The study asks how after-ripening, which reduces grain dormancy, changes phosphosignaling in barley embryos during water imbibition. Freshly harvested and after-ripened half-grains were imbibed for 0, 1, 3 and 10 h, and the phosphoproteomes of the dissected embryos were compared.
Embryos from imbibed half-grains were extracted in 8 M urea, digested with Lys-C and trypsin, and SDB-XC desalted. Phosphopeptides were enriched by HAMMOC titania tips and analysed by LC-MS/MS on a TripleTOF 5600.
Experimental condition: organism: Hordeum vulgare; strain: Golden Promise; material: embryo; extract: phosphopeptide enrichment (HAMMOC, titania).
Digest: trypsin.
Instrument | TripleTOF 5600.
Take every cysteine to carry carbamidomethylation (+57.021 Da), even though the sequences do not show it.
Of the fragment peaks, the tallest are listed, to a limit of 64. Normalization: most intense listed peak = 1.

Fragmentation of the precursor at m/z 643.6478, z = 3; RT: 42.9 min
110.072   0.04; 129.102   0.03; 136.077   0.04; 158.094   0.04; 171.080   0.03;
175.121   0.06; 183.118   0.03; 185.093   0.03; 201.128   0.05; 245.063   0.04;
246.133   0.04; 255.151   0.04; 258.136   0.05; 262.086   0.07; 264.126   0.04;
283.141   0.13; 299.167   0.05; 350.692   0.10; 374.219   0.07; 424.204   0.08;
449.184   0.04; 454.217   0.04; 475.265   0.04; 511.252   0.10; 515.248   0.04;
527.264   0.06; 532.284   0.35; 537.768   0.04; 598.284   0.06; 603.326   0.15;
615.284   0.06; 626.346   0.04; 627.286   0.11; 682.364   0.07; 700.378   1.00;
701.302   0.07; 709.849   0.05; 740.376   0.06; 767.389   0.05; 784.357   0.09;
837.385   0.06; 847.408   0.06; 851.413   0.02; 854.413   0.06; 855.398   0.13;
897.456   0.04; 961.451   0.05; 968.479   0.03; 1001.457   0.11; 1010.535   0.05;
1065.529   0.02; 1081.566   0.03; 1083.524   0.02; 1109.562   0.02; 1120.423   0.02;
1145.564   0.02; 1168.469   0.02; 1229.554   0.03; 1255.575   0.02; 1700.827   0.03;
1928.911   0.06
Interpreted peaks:
y_1 +R 175.121
y_4 +AGA 374.219
y_5 +T 475.265
y_6 +G 532.284
y_7 +A 603.326
y_8 +P 700.378
y_8++ 350.692
y_9 +M(ox) 847.408
y_9++ 424.204
y_10 +N 961.451
y_11++ +L 537.768
y_12 +A 1145.564
y_14++ +SW 709.849
y_17 +PGQ 1700.827
b_5 511.252
b_6 +S 598.284
b_7 +W 784.357
b_8 +A 855.398
b_9 +L 968.479
b_11 +NM(ox) 1229.554
y_1-NH3 158.094
y_6-NH3 515.248
y_6-NH3++ 258.136
y_8-H2O 682.364
y_10-CH4SO 897.456
y_11-CH4SO 1010.535
b_8-H2O 837.385
int NM(ox) 262.086
int PGQ 283.141
int PGQSWA 627.286
Best match: LDPGQSWALNM(ox)PAGTAGAR
How sure: firm
PTMs: oxidation on M11
Molecular formula: C82H129N25O27S
Intensity explained: 72%